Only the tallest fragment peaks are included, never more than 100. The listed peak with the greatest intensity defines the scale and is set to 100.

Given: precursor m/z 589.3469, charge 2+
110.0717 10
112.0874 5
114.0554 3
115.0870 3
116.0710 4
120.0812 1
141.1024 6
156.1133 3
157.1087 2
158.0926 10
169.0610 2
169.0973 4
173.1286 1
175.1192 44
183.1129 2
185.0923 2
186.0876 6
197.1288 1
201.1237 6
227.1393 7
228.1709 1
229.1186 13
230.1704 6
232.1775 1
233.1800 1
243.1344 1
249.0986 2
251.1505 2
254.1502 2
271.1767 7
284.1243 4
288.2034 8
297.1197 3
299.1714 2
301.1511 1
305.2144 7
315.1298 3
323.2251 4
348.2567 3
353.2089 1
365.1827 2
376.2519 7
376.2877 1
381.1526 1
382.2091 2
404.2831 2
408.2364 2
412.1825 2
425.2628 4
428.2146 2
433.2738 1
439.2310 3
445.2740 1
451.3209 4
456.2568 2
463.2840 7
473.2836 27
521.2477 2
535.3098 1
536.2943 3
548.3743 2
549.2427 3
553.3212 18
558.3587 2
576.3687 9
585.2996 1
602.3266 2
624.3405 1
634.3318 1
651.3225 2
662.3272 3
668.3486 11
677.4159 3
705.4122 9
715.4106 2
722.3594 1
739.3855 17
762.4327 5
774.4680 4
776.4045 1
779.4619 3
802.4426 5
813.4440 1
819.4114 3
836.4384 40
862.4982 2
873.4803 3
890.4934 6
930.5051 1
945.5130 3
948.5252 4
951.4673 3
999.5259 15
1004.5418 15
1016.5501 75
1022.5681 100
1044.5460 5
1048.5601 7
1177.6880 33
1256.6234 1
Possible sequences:
#1 [TMTpro]-ASLEGQLR (99%)
Mods: a TMTpro tag on the N-terminus
Precursor mass error: +0.4 ppm
Bonds covered: 7 of 7
From protein: Rab GTPase-binding effector protein 2 (RABEP2, Q9H5N1)
Protein positions: 461-468
Organism: Homo sapiens
Measured neutral mass: 1176.679 Da
Assigned peaks:
112.09: imm. R-NH3
157.11: y1-H2O
158.09: y1-NH3
175.12: y1
271.18: y2-NH3
288.20: y2
297.12: int. EGQ-H2O
299.17: int. GQL
305.21: cleaved tag
315.13: int. EGQ
348.26: a1
376.25: b1
428.21: int. LEGQ
445.27: b2-H2O
456.26: y4-NH3
463.28: b2
473.28: y4
548.37: a3
558.36: b3-H2O
576.37: b3
585.30: y5-NH3
602.33: y5
677.42: a4
705.41: b4
715.41: y6
762.43: b5
802.44: y7
862.50: a6
890.49: b6
1177.69: p

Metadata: organism=Homo sapiens. Proteins were digested with trypsin. The instrument used was Q Exactive HF-X. Processing: isotope clusters collapsed and converted to charge 1; other peaks left as measured.